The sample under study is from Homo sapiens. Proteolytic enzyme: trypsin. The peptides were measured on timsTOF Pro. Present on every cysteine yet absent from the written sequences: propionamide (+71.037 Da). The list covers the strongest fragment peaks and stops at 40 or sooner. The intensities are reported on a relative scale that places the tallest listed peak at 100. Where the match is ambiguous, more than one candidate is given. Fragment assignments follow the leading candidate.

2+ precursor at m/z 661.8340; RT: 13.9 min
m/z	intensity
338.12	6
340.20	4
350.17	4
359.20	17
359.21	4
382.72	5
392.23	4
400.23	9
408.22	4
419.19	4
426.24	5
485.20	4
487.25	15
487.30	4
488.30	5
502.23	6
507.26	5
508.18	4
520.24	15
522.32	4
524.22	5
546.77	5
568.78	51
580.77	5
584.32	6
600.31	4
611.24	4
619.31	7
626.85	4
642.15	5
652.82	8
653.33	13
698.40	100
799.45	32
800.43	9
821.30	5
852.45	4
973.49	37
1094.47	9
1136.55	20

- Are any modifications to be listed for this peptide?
  No modifications to list.

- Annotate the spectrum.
    698.40 y6
  568.78 y9(2+)
  973.49 y8
  799.45 y7
  1136.55 y9
  359.20 y3
  487.25 y8(2+)
  653.33 parent-NH3(2+)
  400.23 y7(2+)
  652.82 parent-H2O(2+)
  584.32 y5-NH3
  338.12 internal YC
  524.22 b4
  487.30 y4
  350.17 b3
  340.20 internal PNK

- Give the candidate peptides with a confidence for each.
  SVYCTPNKPSR (prob. 99%)

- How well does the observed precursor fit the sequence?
  The calculated value is m/z 661.8297, and the resulting error is +6.5 ppm.